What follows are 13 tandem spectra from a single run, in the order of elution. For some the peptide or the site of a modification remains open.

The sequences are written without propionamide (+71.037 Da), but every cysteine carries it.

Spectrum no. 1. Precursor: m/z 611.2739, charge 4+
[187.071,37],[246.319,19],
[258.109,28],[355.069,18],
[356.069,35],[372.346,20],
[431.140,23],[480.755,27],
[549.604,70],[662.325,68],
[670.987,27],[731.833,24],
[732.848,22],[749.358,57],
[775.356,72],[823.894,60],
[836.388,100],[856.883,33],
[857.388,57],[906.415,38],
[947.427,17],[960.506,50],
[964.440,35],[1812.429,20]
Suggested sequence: DGEEPTVYSDEEEPKDESTRK via the M+2 peak
Conf.: highly likely, 90%
Other contenders: n/a
PTMs: none
Molecular formula: C100H154N26O45
Protein: Membrane-associated progesterone receptor component 1 (PGRMC1, G5E5M5)
Annotated peaks: 960.506: y8; 480.755: y8++; 731.833: y12++; 775.356: y13++; 856.883: y14++; 906.415: y15++; 431.140: b4; 857.388: y14++ isotope

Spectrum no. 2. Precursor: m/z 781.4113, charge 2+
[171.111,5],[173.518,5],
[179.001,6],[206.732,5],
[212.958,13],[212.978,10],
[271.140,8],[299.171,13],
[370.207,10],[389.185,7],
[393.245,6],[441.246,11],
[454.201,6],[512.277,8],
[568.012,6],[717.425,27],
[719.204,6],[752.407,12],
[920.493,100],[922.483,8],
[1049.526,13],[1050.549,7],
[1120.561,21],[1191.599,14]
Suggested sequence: AVQAAAEPAPTGPAGPR via the M+1 peak
Conf.: highly likely, 90%
Other contenders: n/a
PTMs: none
Molecular formula: C67H109N21O22
Protein: Zinc finger ZZ-type and EF-hand domain containing 1 (ZZEF1, A0AAA9TUR4)
Annotated peaks: 752.407: y8; 920.493: y10; 1049.526: y11; 1120.561: y12; 1191.599: y13; 171.111: b2; 299.171: b3; 370.207: b4; 441.246: b5; 512.277: b6; 271.140: int. QAA

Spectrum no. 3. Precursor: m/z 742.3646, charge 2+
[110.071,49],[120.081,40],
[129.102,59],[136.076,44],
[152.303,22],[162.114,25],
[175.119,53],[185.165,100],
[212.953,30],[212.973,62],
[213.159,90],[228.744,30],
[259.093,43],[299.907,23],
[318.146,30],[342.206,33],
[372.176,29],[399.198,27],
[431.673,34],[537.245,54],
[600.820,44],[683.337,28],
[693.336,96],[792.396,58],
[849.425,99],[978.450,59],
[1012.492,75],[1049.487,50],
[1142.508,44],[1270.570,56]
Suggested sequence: VLEEYGVGVCSTR via the M+1 peak
Conf.: almost certain, 99%
Other contenders: n/a
PTMs: only the fixed ones
Molecular formula: C63H103N17O22S
Protein: serine C-palmitoyltransferase (SPTLC2, A5PKM3)
Annotated peaks: 175.119: y1; 537.245: y4; 693.336: y6; 792.396: y7; 849.425: y8; 1012.492: y9; 1270.570: y11; 213.159: b2; 342.206: b3; 683.337: y12-H2O++; 185.165: a2; 259.093: int. EE; 372.176: int. LEE; 136.076: imm Y

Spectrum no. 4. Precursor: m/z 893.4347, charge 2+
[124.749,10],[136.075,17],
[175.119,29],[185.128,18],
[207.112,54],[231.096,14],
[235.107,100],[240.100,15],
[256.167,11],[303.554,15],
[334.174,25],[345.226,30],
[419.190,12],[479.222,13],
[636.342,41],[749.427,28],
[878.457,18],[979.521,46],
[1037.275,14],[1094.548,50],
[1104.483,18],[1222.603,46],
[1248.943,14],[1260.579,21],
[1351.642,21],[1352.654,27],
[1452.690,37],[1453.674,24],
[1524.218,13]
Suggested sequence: AYVTEQDTEIYQGIR
Conf.: almost certain, 99%
Other contenders: n/a
PTMs: none
Molecular formula: C78H120N20O28
Error: -1.8 ppm
Protein: Biphenyl hydrolase like (BPHL, F1MFG7)
Annotated peaks: 175.119: y1; 345.226: y3; 636.342: y5; 749.427: y6; 878.457: y7; 979.521: y8; 1094.548: y9; 1222.603: y10; 1351.642: y11; 1452.690: y12; 235.107: b2; 334.174: b3; 207.112: a2; 231.096: int. TE; 136.075: imm Y; 1352.654: y11 isotope

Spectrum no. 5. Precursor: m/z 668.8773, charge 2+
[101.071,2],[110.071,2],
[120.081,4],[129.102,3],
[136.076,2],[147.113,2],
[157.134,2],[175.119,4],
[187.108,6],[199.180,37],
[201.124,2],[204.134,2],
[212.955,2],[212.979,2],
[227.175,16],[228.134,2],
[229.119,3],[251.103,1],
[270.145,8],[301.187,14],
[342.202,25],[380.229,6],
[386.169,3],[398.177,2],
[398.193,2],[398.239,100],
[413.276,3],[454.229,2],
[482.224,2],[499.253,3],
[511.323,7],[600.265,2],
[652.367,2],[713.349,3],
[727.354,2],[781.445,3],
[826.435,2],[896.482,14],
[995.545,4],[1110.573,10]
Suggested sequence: ILDVN(+0.98)GNVLPPGK
Conf.: highly likely, 95%
Other contenders: n/a
PTMs: deamidation on N5
Molecular formula: C60H101N15O19
Error: +0.2 ppm
Protein: medium-chain acyl-CoA ligase (ACSM3, F1MES1)
Annotated peaks: 147.113: y1; 204.134: y2; 301.187: y3; 398.239: y4; 511.323: y5; 896.482: y9; 995.545: y10; 1110.573: y11; 227.175: b2; 342.202: b3; 727.354: b7; 826.435: b8; 129.102: y1-H2O; 187.108: y2-NH3; 380.229: y4-H2O; 199.180: a2; 201.124: int. LD-CO; 229.119: int. LD; 386.169: int. VN(+0.98)GN

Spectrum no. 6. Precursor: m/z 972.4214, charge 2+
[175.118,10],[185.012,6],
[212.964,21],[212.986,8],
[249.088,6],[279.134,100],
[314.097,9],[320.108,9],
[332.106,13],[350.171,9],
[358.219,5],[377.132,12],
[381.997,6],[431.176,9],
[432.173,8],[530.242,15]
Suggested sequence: DSEVVLCGGTESMSQAPY
Conf.: highly likely, 90%
Other contenders: n/a
PTMs: only the fixed ones
Molecular formula: C80H126N20O32S2
Error: -0.3 ppm
Protein: 3-ketoacyl-CoA thiolase, mitochondrial (ACAA2, Q3T0R7)
Annotated peaks: 279.134: y2; 350.171: y3; 332.106: b3; 431.176: b4; 530.242: b5; 314.097: b3-H2O

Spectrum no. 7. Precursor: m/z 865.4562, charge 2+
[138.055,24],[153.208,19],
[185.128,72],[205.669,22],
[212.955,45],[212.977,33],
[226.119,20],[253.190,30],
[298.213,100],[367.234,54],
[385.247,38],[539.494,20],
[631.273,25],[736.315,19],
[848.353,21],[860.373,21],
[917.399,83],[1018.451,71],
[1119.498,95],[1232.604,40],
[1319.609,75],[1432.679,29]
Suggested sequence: LAILSLTTGGTASM(+31.99)FSK
Conf.: highly likely, 85%
Other contenders: something unlisted, less likely, 15%
PTMs: dioxidation on M14
Molecular formula: C75H128N18O26S
Error: +0.6 ppm
Protein: Ribosyldihydronicotinamide dehydrogenase [quinone] (NQO2, Q3SZT2)
Annotated peaks: 631.273: y5; 860.373: y8; 917.399: y9; 1018.451: y10; 1119.498: y11; 1319.609: y13; 1432.679: y14; 185.128: b2; 298.213: b3

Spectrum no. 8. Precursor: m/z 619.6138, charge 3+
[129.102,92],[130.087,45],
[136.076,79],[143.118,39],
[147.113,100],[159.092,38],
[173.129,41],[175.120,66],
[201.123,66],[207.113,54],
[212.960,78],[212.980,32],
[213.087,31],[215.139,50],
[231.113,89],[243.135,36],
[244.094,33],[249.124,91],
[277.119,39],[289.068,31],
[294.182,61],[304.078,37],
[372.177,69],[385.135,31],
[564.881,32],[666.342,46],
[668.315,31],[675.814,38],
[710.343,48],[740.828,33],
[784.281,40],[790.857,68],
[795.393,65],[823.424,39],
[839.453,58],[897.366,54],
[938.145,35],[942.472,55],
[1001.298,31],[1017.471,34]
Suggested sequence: EFTEDSAIFEDGTVFK plus a sodium ion in place of a proton (+21.982 Da), site not determined
Conf.: about even, 40%
Other contenders: something unlisted, about even, 60%
Annotated peaks: 147.113: y1; 294.182: y2; 666.342: y6; 795.393: y7; 942.472: y8; 675.814: y12++; 790.857: y14++; 277.119: b2; 129.102: y1-H2O; 130.087: y1-NH3; 784.281: b7-H2O; 897.366: b8-H2O; 249.124: a2

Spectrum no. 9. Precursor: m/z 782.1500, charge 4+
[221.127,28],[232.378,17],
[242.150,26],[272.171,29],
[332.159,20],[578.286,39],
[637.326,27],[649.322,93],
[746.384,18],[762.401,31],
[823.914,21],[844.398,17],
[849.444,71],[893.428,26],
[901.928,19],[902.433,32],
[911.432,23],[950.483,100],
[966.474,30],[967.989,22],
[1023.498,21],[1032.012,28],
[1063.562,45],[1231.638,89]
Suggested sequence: LDKFAAEHTIFASN(+0.98)TSSLQITSLANSTTR
Conf.: about even, 60%
Other contenders: LDKFAAEHTIFASNTSSLQ(+0.98)ITSLANSTTR, less likely, 5%; LDKFAAEHTIFASNTSSLQITSLANSTTR via the M+1 peak, less likely, 5%; something unlisted, less likely, 30%
Annotated peaks under the best match: 578.286: y5; 649.322: y6; 762.401: y7; 849.444: y8; 950.483: y9; 1063.562: y10; 966.474: y27+++; 637.326: b11++; 911.432: b17++; 967.989: b18++; 1032.012: b19++; 902.433: b17-H2O++; 1023.498: b19-NH3++; 242.150: int. LQ

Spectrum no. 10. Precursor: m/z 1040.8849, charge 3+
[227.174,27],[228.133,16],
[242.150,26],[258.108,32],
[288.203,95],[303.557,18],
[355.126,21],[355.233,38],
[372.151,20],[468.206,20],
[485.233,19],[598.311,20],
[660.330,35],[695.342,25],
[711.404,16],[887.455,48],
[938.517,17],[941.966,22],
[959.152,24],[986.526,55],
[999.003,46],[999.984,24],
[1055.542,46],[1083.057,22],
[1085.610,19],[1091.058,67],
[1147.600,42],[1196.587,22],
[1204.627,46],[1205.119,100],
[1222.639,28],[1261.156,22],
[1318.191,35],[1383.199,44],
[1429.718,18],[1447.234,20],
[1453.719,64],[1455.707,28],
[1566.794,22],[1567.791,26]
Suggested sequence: none found

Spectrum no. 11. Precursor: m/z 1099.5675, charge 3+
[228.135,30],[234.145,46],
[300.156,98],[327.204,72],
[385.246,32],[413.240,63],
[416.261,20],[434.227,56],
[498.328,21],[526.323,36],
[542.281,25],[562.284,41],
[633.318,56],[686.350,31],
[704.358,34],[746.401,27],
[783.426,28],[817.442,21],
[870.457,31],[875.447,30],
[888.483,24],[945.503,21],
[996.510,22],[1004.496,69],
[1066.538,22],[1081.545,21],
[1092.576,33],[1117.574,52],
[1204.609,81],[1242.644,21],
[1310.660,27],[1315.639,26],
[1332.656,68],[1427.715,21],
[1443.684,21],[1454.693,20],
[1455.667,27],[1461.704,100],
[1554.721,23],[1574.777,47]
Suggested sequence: SPQERSQVLQ(+0.98)RLADLLEQSLEELAQAESK
Conf.: about even, 50%
Other contenders: SPQ(+0.98)ERSQVLQRLADLLEQSLEELAQAESK, less likely, 15%; SPQERSQ(+0.98)VLQRLADLLEQSLEELAQAESK, less likely, 15%; SPQERSQVLQRLADLLEQSLEELAQAESK via the M+1 peak, less likely, 10%
Protein: 2-aminomuconic semialdehyde dehydrogenase (ALDH8A1, Q0P5F9)
Annotated peaks under the best match: 234.145: y2; 434.227: y4; 562.284: y5; 633.318: y6; 746.401: y7; 875.447: y8; 1004.496: y9; 1117.574: y10; 1204.609: y11; 1332.656: y12; 1461.704: y13; 1574.777: y14; 1242.644: y22++; 1310.660: b11; 1315.639: y12-NH3; 1443.684: y13-H2O; 1081.545: b19-H2O++; 228.135: int. QV; 300.156: int. LAD; 413.240: int. LADL

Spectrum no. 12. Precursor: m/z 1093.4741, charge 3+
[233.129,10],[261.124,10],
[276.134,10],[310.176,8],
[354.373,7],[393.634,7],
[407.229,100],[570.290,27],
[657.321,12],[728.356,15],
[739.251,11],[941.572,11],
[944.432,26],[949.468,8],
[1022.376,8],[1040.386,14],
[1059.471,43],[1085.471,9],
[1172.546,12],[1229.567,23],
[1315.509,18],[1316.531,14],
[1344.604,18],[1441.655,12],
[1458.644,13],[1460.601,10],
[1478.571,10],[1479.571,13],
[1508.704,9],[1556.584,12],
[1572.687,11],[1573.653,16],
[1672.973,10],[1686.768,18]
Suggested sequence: GCN(+0.98)GGFMTEAFQYIIDNNGIDSEASYPYK via the M+2 peak
Conf.: highly likely, 90%
Other contenders: n/a
PTMs: deamidation on N3
Molecular formula: C144H206N34O50S2
Protein: Cathepsin S (CTSS, P25326)
Annotated peaks: 310.176: y2; 407.229: y3; 570.290: y4; 657.321: y5; 728.356: y6; 944.432: y8; 1059.471: y9; 1172.546: y10; 1229.567: y11; 1572.687: y14; 739.251: b7; 1040.386: b10; 1315.509: b12; 1478.571: b13; 1022.376: b10-H2O; 1573.653: b14-H2O; 233.129: int. YP-CO; 261.124: int. YP; 276.134: int. FQ; 1479.571: b13 isotope

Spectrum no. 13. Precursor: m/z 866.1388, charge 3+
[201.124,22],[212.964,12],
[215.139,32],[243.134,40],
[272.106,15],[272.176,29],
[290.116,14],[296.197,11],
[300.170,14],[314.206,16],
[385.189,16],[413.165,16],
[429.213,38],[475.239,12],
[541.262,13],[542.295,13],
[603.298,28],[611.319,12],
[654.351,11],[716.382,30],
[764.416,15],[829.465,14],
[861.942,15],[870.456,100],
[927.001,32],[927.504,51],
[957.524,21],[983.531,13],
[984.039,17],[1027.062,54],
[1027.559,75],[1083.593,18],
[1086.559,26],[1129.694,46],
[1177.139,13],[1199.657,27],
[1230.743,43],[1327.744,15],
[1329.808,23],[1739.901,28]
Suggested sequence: LEWLSLLPDAEKLEQILQWNR via the M+2 peak
Conf.: almost certain, 99%
Other contenders: n/a
PTMs: none
Molecular formula: C120H188N30O34
Protein: Extended synaptotagmin-1 (ESYT1, A0AAF6DMB5)
Annotated peaks: 475.239: y3; 603.298: y4; 716.382: y5; 829.465: y6; 957.524: y7; 1086.559: y8; 1199.657: y9; 1327.744: y10; 764.416: y12++; 1739.901: y14; 870.456: y14++; 927.001: y15++; 983.531: y16++; 1027.062: y17++; 1083.593: y18++; 243.134: b2; 429.213: b3; 542.295: b4; 861.942: y14-NH3++; 611.319: b5-H2O; 215.139: a2; 201.124: int. LS; 272.176: int. WL-CO; 296.197: int. LSL-H2O; 300.170: int. WL; 314.206: int. LSL; 413.165: int. PDAE; 541.262: int. PDAEK; 927.504: y15++ isotope; 984.039: y16++ isotope; 1027.559: y17++ isotope

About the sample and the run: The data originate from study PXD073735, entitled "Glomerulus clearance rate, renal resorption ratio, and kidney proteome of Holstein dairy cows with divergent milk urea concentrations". Sample: Bos taurus. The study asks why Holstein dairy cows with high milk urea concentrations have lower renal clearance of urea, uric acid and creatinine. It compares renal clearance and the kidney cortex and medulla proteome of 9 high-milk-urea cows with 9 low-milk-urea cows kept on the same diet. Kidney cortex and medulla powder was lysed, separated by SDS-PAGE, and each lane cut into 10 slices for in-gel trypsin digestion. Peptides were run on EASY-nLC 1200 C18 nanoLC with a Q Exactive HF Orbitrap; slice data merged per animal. The sample: strain: German Holstein; material: kidney cortex and medulla; medium: total mixed ration, 15% crude protein. Digestion: trypsin. The measurements were made on Q Exactive HF.